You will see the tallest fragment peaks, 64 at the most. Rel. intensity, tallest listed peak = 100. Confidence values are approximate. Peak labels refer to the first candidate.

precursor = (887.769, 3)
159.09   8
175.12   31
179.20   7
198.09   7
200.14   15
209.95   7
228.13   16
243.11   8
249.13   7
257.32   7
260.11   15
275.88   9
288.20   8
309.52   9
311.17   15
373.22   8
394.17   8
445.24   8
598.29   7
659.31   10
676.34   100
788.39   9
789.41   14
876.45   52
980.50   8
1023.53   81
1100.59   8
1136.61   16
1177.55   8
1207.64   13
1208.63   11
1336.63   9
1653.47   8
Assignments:
175.12 y1
200.14 a2
228.13 b2
260.11 int(MQ)
445.24 int(FSIP)
659.31 y5-17
676.34 y5
876.45 y7
1023.53 y8
1136.61 y9
1207.64 y10
ID: NLGNSC(+57.02)YLSSVMQAIFSIPEFQR
Confidence in the match: 90%
PTMs: carbamidomethylation on C6 | Chemical formula: C117H181N31O36S2 | Share of listed intensity explained: 65% | Source protein: Ubiquitin carboxyl-terminal hydrolase 13 (USP13, Q92995) | Protein's organism: Homo sapiens

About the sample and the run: Species of origin: Homo sapiens. Experimental condition: material: primary meningeal cells; extract: tryptic digest, total proteome. Digest: trypsin. What were the spectra measured on? Q Exactive HF.